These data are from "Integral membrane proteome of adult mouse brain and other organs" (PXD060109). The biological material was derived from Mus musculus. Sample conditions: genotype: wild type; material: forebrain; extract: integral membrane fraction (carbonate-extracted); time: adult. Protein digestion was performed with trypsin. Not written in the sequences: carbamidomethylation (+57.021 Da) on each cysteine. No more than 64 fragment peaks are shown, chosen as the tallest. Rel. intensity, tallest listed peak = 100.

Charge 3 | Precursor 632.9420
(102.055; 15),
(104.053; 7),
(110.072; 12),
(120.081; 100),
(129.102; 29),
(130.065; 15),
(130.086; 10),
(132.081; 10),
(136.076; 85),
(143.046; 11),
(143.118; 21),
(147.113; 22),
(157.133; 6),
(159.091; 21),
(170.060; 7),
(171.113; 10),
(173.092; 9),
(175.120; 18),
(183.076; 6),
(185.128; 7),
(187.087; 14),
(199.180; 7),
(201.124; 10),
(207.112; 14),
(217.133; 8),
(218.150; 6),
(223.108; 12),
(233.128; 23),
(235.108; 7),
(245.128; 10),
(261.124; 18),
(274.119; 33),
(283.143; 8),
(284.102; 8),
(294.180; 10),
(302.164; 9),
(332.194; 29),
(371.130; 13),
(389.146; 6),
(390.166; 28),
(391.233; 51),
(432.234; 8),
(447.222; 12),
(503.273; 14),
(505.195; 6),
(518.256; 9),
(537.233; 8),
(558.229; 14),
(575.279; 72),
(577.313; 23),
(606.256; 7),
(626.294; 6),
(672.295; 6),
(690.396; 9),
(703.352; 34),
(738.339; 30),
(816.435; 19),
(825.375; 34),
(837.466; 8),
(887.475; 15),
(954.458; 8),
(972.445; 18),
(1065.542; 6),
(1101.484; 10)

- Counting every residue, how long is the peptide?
  It has 17 residues.

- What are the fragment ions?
  147.113 = y1; 218.150 = y2; 332.194 = y4; 447.222 = y5; 518.256 = y6; 575.279 = y7; 738.339 = y8; 825.375 = y9; 972.445 = y10; 1101.484 = y11; 389.146 = b3; 129.102 = y1-18; 130.086 = y1-17; 201.124 = y2-17; 672.295 = y13-18^2+; 284.102 = b2-18; 371.130 = b3-18; 274.119 = a2; 207.112 = SF-28 internal; 217.133 = FP-28 internal; 233.128 = PY-28 internal; 235.108 = SF internal; 245.128 = FP internal; 261.124 = PY internal; 390.166 = PYE internal; 537.233 = FPYE internal; 102.055 = imm E; 120.081 = imm F; 136.076 = imm Y; 159.091 = imm W

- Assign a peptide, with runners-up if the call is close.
  DWSFPYEFSYGADGGAK
ID confidence: very high, 99%
Other contenders: none found
Probable co-eluting peptide: EANNFLWPFK/2 at m/z 633.32, with 294.180 = y2; 391.233 = y3; 577.313 = y4; 690.396 = y5; 837.466 = y6